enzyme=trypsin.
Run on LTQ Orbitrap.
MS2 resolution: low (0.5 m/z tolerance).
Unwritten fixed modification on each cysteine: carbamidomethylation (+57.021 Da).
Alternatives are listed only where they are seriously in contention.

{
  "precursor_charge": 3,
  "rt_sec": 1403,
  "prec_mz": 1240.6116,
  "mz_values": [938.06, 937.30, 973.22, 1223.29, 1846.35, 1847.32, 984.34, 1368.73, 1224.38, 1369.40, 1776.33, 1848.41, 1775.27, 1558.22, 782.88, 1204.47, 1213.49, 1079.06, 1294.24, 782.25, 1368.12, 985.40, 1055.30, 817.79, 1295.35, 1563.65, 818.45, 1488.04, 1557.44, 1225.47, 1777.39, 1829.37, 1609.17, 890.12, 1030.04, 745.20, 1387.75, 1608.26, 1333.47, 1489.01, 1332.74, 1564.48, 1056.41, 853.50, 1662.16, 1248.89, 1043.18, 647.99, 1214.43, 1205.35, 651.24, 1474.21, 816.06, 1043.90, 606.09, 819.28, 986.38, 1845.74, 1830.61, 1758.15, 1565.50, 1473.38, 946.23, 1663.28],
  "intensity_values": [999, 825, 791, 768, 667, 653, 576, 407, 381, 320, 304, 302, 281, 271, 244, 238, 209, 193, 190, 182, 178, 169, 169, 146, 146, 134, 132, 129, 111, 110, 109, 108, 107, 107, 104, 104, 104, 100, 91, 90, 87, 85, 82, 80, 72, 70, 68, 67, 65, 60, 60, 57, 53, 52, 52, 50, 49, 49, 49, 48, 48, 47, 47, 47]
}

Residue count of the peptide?
The peptide has 39 residues.

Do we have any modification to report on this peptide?
No modification to report.

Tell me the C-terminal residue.
K, that is, lysine.

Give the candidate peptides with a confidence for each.
NGFWTPATANAQCDGALAPAAAPTAAPAAPAAPVVSSEK [near certain]

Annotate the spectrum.
- b5, 606.09
- y6, 647.99
- y7, 745.20
- y17^2+, 782.25
- y8, 816.06
- y18^2+, 817.79
- y19^2+, 853.50
- y21^2+, 937.30
- b9, 946.23
- y22^2+, 973.22
- y10, 984.34
- y10 iso1, 985.40
- y11, 1055.30
- y11 iso1, 1056.41
- b22^2+, 1079.06
- b25-18^2+, 1204.47
- b25^2+, 1213.49
- y13, 1223.29
- y13 iso1, 1224.38
- b26^2+, 1248.89
- y14, 1294.24
- y14 iso1, 1295.35
- b28^2+, 1333.47
- b29^2+, 1368.73
- y30^2+, 1387.75
- y32^2+, 1473.38
- b32^2+, 1488.04
- y34^2+, 1557.44
- y17, 1563.65
- y17 iso1, 1564.48
- y35^2+, 1608.26
- b18-17, 1829.37
- b18, 1846.35
- b18 iso1, 1847.32

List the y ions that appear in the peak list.
y6, y7, y8, y10, y11, y13, y14, y17, y18, y19, y21, y22, y30, y32, y34 and y35.

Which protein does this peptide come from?
OmpA family protein (GJQ57_20120, A0A7X2LCD6, Ralstonia pickettii), residues 56 to 94 (other genes whose proteins hold it: 1).

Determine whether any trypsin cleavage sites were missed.
Missed sites: 0.

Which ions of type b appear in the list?
b5, b9, b18, b22, b25, b26, b28, b29 and b32.